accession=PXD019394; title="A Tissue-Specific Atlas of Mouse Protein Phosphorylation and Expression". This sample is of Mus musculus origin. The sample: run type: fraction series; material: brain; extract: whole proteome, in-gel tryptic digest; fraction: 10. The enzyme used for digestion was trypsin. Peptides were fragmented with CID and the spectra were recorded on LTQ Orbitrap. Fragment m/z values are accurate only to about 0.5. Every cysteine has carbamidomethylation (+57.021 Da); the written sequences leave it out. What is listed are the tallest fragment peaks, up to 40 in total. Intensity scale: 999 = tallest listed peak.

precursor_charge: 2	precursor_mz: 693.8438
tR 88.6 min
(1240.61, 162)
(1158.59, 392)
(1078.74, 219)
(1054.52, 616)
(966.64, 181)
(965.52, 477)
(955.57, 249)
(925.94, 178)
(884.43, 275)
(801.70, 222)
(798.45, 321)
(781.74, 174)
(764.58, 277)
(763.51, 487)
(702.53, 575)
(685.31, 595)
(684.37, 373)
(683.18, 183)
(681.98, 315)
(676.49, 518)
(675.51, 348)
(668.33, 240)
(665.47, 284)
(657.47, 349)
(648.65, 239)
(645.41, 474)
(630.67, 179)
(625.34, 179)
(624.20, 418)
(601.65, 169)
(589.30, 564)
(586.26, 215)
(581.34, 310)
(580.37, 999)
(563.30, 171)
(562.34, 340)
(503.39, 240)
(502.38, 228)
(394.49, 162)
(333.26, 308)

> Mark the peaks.
- 333.26: y2
- 503.39: y4
- 763.51: y6
- 965.52: y8
- 1078.74: y9
- 645.41: y11 2+
- 884.43: b8
- 955.57: b9
- 1054.52: b10
- 1240.61: b11
- 684.37: p-H2O 2+
- 764.58: y6 isotope
- 966.64: y8 isotope

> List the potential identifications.
PPNISDMEAVWK (99%)